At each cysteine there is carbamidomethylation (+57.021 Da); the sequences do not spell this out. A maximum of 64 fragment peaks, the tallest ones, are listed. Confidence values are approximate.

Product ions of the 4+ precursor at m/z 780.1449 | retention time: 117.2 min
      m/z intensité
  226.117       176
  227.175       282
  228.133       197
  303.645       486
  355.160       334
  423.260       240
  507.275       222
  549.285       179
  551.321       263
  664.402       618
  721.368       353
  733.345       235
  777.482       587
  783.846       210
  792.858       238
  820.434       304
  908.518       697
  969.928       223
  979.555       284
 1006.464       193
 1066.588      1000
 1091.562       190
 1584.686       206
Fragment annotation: 423.260 is y(3) +YLK; 551.321 is y(4) +Q; 664.402 is y(5) +L; 777.482 is y(6) +I; 908.518 is y(7) +M; 979.555 is y(8) +A; 1066.588 is y(9) +S; 733.345 is b(7); 1006.464 is b(10) +SAN[Deamidated]; 1584.686 is b(15); 792.858 is b(15)^2; 969.928 is b(18)^2 +PQE; 783.846 is b(15)-H2O^2; 226.117 is int. PQ; 227.175 is int. IL; 355.160 is int. PQE
Hits:
- MGTSEKVSAN[Deamidated]GKEYTPQEISAMILQYLK, probability 75%
Measured neutral mass: 3116.550 Da

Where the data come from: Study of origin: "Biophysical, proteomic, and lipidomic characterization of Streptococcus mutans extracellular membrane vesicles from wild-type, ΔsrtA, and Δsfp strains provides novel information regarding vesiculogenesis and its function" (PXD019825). The sample analysed here came from Streptococcus mutans serotype C. The sample: material: cytoplasmic membrane; medium: Terleckyj defined medium; genotype: sfp deletion. Proteins were digested with trypsin. Tandem mass spectra were obtained on Q Exactive HF.